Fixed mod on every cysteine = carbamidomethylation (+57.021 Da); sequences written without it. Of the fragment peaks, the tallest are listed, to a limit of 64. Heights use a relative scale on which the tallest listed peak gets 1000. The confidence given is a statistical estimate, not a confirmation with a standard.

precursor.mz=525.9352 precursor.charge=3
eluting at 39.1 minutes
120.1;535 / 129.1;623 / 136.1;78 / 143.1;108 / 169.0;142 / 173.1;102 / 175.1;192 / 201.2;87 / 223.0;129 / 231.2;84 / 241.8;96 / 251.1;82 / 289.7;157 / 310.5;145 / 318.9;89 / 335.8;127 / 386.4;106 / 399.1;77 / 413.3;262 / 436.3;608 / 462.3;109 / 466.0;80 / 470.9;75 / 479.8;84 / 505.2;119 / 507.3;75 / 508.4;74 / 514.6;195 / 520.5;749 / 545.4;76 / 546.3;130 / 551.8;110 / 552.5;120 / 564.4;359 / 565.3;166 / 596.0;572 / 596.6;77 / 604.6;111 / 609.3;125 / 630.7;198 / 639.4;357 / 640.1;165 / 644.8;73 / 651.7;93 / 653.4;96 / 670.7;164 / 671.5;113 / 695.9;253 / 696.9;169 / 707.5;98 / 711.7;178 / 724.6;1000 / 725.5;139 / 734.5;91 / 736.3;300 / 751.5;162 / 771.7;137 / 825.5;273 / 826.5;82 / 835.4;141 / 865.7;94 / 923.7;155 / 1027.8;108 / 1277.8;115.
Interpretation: KGLSYSDNFKFNR
Confidence: near certain, 99%
PTMs: none
Formula: C71H106N20O21
Intensity explained: 46%
Source protein: ETC complex I subunit (BK022_03090, A0A1S1P4B8)
Protein positions: 85-97
Stretches of unproven order: N8-F9
Labelled peaks:
120.1;535 <Imm-F> / 129.1;623 <n/a> / 136.1;78 <Imm-Y> / 143.1;108 <n/a> / 169.0;142 <n/a> / 173.1;102 <n/a> / 175.1;192 <y1> / 201.2;87 <n/a> / 223.0;129 <n/a> / 231.2;84 <n/a> / 241.8;96 <n/a> / 251.1;82 <n/a> / 289.7;157 <n/a> / 310.5;145 <n/a> / 318.9;89 <b6^2> / 335.8;127 <n/a> / 386.4;106 <b4> / 399.1;77 <n/a> / 413.3;262 <y6^2> / 436.3;608 <y3> / 462.3;109 <n/a> / 466.0;80 <n/a> / 470.9;75 <y7^2> / 479.8;84 <n/a> / 505.2;119 <n/a> / 507.3;75 <n/a> / 508.4;74 <n/a> / 514.6;195 <y8^2> / 520.5;749 <n/a> / 545.4;76 <n/a> / 546.3;130 <n/a> / 551.8;110 <n/a> / 552.5;120 <n/a> / 564.4;359 <y4> / 565.3;166 <y4 isotope> / 596.0;572 <y9^2> / 596.6;77 <n/a> / 604.6;111 <n/a> / 609.3;125 <n/a> / 630.7;198 <n/a> / 639.4;357 <y10^2> / 640.1;165 <n/a> / 644.8;73 <b11^2> / 651.7;93 <n/a> / 653.4;96 <n/a> / 670.7;164 <n/a> / 671.5;113 <n/a> / 695.9;253 <y11^2> / 696.9;169 <n/a> / 707.5;98 <n/a> / 711.7;178 <n/a> / 724.6;1000 <y12^2> / 725.5;139 <n/a> / 734.5;91 <n/a> / 736.3;300 <n/a> / 751.5;162 <b7> / 771.7;137 <n/a> / 825.5;273 <y6> / 826.5;82 <y6 isotope> / 835.4;141 <n/a> / 865.7;94 <n/a> / 923.7;155 <n/a> / 1027.8;108 <n/a> / 1277.8;115 <y10>.

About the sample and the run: The sample was taken from Methylorubrum extorquens PA1. Sample details: strain: PA1; material: bacterial cells. Digestion was done with trypsin. The peptide ions were fragmented by HCD; the mass spectrometer was Orbitrap Fusion. Fragments were measured at unit resolution, so match them within 0.5 m/z.